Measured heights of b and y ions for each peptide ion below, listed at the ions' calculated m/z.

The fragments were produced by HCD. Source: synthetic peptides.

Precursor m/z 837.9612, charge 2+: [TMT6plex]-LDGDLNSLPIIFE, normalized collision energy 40
	148.060 [11%] <y1>
	295.129 [32%] <y2>
	343.254 [13%] <b1>
	408.213 [2%] <y3>
	458.281 [32%] <b2>
	515.303 [6%] <b3>
	618.350 [2%] <y5>
	630.330 [100%] <b4>
	743.414 [48%] <b5>
	857.457 [57%] <b6>
	944.489 [83%] <b7>
	1057.573 [36%] <b8>
	1154.625 [4%] <b9>
	1267.710 [3%] <b10>

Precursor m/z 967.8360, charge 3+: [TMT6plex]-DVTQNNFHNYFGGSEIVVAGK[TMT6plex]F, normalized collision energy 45
	345.197 [98%] <b1>
	444.266 [78%] <b2>
	523.344 [14%] <y2>
	545.313 [66%] <b3>
	580.366 [41%] <y3>
	593.296 [16%] <b8²⁺>
	650.318 [27%] <b9²⁺>
	651.403 [47%] <y4>
	673.372 [63%] <b4>
	731.849 [9%] <b10²⁺>
	750.471 [26%] <y5>
	787.415 [73%] <b5>
	849.540 [12%] <y6>
	901.458 [100%] <b6>
	962.624 [6%] <y7>
	1048.526 [47%] <b7>

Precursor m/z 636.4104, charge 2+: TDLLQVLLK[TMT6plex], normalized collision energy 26
	217.082 [7%] <b2>
	330.166 [46%] <b3>
	376.276 [76%] <y1>
	443.250 [20%] <b4>
	489.360 [71%] <y2>
	602.444 [100%] <y3>
	670.377 [29%] <b6>
	701.512 [65%] <y4>
	783.461 [14%] <b7>
	829.571 [43%] <y5>
	896.545 [5%] <b8>

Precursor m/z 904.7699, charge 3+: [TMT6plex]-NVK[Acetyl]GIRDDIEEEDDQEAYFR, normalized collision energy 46
	175.119 [100%] <y1>
	307.197 [4%] <b3²⁺>
	322.187 [23%] <y2>
	344.213 [92%] <b1>
	443.282 [53%] <b2>
	470.301 [5%] <b6²⁺>
	485.251 [12%] <y3>
	527.814 [13%] <b7²⁺>
	556.288 [38%] <y4>
	585.327 [56%] <b8²⁺>
	613.387 [55%] <b3>
	641.869 [12%] <b9²⁺>
	670.409 [56%] <b4>
	685.330 [9%] <y5>
	706.391 [13%] <b10²⁺>
	770.912 [8%] <b11²⁺>
	783.493 [14%] <b5>
	813.389 [37%] <y6>
	892.947 [5%] <b13²⁺>
	928.416 [14%] <y7>
	950.460 [10%] <b14²⁺>
	1172.485 [6%] <y9>

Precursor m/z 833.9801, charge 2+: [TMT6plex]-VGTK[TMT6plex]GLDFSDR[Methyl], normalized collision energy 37
	189.135 [100%] <y1>
	304.162 [4%] <y2>
	329.239 [23%] <b1>
	386.260 [7%] <b2>
	391.194 [4%] <y3>
	451.297 [2%] <b5²⁺>
	487.308 [7%] <b3>
	507.839 [3%] <b6²⁺>
	538.262 [82%] <y4>
	565.353 [29%] <b7²⁺>
	590.830 [3%] <y8²⁺>
	638.887 [3%] <b8²⁺>
	641.354 [3%] <y9²⁺>
	653.289 [5%] <y5>
	669.864 [11%] <y10²⁺>
	682.403 [3%] <b9²⁺>
	739.916 [28%] <b10²⁺>
	766.373 [1%] <y6>
	823.394 [8%] <y7>
	844.566 [5%] <b4>
	901.587 [4%] <b5>
	1014.671 [4%] <b6>
	1129.698 [25%] <b7>
	1180.652 [2%] <y8>
	1276.767 [1%] <b8>
	1281.700 [2%] <y9>
	1338.721 [14%] <y10>
	1363.799 [2%] <b9>
	1478.826 [18%] <b10>

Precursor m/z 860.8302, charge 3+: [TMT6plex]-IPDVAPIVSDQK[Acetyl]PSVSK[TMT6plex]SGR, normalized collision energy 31
	319.172 [4%] <y3>
	343.254 [95%] <b1>
	382.235 [4%] <y5²⁺>
	523.811 [30%] <y8²⁺>
	555.334 [25%] <b3>
	608.864 [6%] <y9²⁺>
	654.402 [8%] <b4>
	672.893 [43%] <y10²⁺>
	725.440 [32%] <b5>
	730.407 [4%] <y11²⁺>
	763.462 [8%] <y5>
	767.938 [8%] <b12²⁺>
	773.923 [10%] <y12²⁺>
	823.457 [7%] <y13²⁺>
	928.526 [45%] <y15²⁺>
	935.576 [4%] <b7>
	964.044 [18%] <y16²⁺>
	1013.578 [21%] <y17²⁺>
	1034.645 [6%] <b8>
	1046.616 [41%] <y8>
	1119.618 [100%] <y19²⁺>
	1203.686 [5%] <b19²⁺>
	1216.721 [4%] <y9>
	1236.704 [11%] <b10>
	1344.780 [4%] <y10>
	1459.807 [4%] <y11>

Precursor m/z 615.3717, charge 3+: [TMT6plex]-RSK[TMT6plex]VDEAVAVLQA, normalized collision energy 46
	218.114 [6%] <y2>
	386.271 [5%] <b1>
	415.784 [1%] <b3²⁺>
	465.318 [4%] <b4²⁺>
	473.303 [1%] <b2>
	522.832 [100%] <b5²⁺>
	587.353 [71%] <b6²⁺>
	600.372 [6%] <y6>
	622.872 [94%] <b7²⁺>
	672.406 [57%] <b8²⁺>
	686.406 [3%] <y11²⁺>
	707.925 [24%] <b9²⁺>
	1044.657 [5%] <b5>
	1173.699 [3%] <b6>
	1244.736 [3%] <b7>

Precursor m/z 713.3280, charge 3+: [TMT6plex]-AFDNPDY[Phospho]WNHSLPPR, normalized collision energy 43
	175.119 [69%] <y1>
	272.172 [23%] <y2>
	301.207 [39%] <b1>
	353.703 [5%] <y6²⁺>
	369.224 [84%] <y3>
	448.276 [20%] <b2>
	482.309 [24%] <y4>
	563.303 [100%] <b3>
	569.341 [53%] <y5>
	677.346 [69%] <b4>
	706.399 [22%] <y6>
	774.398 [4%] <b5>
	820.442 [12%] <y7>
	889.425 [31%] <b6>
	1006.522 [5%] <y8>
	1132.455 [4%] <b7>

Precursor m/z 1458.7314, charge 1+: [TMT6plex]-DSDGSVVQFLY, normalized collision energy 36
	345.197 [18%] <b1>
	432.229 [8%] <b2>
	547.256 [62%] <b3>
	604.278 [18%] <b4>
	691.310 [100%] <b5>
	790.378 [65%] <b6>
	889.446 [42%] <b7>
	1017.505 [34%] <b8>
	1164.573 [7%] <b9>
	1277.657 [1%] <b10>

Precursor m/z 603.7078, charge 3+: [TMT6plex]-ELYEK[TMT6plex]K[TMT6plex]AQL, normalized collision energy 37
	260.160 [6%] <y2>
	359.213 [100%] <b1>
	472.297 [53%] <b2>
	523.360 [64%] <y5²⁺>
	561.334 [16%] <b5²⁺>
	587.882 [24%] <y6²⁺>
	635.360 [29%] <b3>
	669.413 [66%] <y7²⁺>
	688.456 [27%] <y4>
	725.955 [89%] <y8²⁺>
	739.963 [10%] <b6²⁺>
	764.403 [40%] <b4>
	775.482 [10%] <b7²⁺>
	1045.713 [5%] <y5>

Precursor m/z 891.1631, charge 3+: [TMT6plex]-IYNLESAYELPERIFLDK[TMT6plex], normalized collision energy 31
	343.254 [33%] <b1>
	376.276 [100%] <y1>
	680.414 [100%] <y9²⁺>
	1148.607 [67%] <b17²⁺>
	1165.118 [67%] <y17²⁺>
	1312.662 [33%] <b9>

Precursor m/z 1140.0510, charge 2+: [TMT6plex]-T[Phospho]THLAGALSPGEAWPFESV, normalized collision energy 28
	334.161 [6%] <y3>
	481.229 [6%] <y4>
	578.282 [100%] <y5>
	649.291 [5%] <b3>
	722.855 [9%] <b12²⁺>
	758.374 [48%] <b13²⁺>
	762.375 [6%] <b4>
	764.361 [24%] <y6>
	833.412 [10%] <b5>
	835.398 [5%] <y7>
	851.414 [23%] <b14²⁺>
	890.433 [6%] <b6>
	899.940 [7%] <b15²⁺>
	961.471 [6%] <b7>
	973.474 [9%] <b16²⁺>
	1037.995 [14%] <b17²⁺>
	1074.555 [20%] <b8>
	1118.515 [26%] <y10>
	1161.587 [13%] <b9>
	1515.741 [11%] <b13>
	1701.820 [30%] <b14>

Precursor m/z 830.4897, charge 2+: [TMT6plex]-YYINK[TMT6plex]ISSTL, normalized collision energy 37
	233.150 [6%] <y2>
	320.182 [1%] <y3>
	393.234 [100%] <b1>
	556.297 [67%] <b2>
	570.845 [95%] <b5²⁺>
	627.387 [58%] <b6²⁺>
	669.381 [37%] <b3>
	670.903 [51%] <b7²⁺>
	714.419 [35%] <b8²⁺>
	764.942 [29%] <b9²⁺>
	783.424 [23%] <b4>
	877.556 [15%] <y6>
	991.599 [25%] <y7>
	1104.683 [14%] <y8>
	1140.682 [4%] <b5>
	1267.746 [21%] <y9>
	1340.798 [1%] <b7>

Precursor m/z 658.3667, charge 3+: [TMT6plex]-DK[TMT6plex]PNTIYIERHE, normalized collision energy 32
	148.060 [4%] <y1>
	285.119 [42%] <y2>
	345.197 [59%] <b1>
	351.731 [33%] <b2²⁺>
	441.220 [27%] <y3>
	457.279 [28%] <b4²⁺>
	507.803 [66%] <b5²⁺>
	564.345 [100%] <b6²⁺>
	570.263 [10%] <y4>
	645.877 [86%] <b7²⁺>
	683.347 [28%] <y5>
	702.419 [44%] <b8²⁺>
	766.940 [46%] <b9²⁺>
	814.952 [86%] <y11²⁺>
	844.990 [58%] <b10²⁺>
	846.410 [100%] <y6>
	913.520 [9%] <b11²⁺>
	959.495 [26%] <y7>
	1060.542 [14%] <y8>
	1127.682 [8%] <b6>
	1271.638 [58%] <y10>